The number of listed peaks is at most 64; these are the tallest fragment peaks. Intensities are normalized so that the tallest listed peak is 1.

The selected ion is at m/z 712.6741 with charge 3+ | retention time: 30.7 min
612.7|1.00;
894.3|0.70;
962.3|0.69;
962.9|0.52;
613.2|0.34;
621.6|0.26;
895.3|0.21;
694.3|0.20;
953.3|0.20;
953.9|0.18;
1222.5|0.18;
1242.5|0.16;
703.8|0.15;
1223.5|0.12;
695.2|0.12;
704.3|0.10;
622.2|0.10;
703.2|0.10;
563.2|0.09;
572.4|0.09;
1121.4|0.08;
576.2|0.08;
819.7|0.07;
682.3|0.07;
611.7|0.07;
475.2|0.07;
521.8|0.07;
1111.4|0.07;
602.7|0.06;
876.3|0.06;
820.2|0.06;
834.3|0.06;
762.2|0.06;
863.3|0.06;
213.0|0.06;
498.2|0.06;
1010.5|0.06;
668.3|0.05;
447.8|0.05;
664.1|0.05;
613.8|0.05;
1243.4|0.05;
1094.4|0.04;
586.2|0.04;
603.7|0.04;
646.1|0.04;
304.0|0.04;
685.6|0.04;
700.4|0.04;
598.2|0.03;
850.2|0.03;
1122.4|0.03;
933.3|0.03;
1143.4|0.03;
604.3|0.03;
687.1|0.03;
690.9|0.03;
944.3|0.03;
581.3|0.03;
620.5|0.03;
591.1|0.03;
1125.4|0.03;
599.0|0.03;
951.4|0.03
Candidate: HYTNPSQDVTVPCPVPSTPP [90%]
Precursor error: +0.5 ppm | Explained intensity: 60% | Cleavages seen: 8 of 19 | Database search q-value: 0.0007 | Taxon: Homo sapiens | Precursor neutral mass: 2135.000 Da | Termini: one end was not made by the enzyme
Fragment assignments: y2 = 213.0 | b9++ = 521.8 | b10-H2O++ = 563.2 | b10++ = 572.4 | b11-H2O++ = 612.7 | b5 = 613.2 | b11++ = 621.6 | b6-H2O = 682.3 | y7 = 694.3 | y7 13C = 695.2 | b6 = 700.4 | b15++ = 819.7 | y9-H2O = 876.3 | y9 = 894.3 | y9 13C = 895.3 | b18-H2O++ = 953.3 | b18++ = 962.3 | y11 = 1094.4 | b10-H2O = 1125.4 | b10 = 1143.4 | b11 = 1242.5 | b11 13C = 1243.4

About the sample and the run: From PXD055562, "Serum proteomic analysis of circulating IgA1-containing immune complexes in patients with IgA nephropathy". Sample from Homo sapiens. The digest was prepared with trypsin. Data were collected on LTQ Orbitrap Velos. The fragment scans are low resolution (about ±0.5 m/z).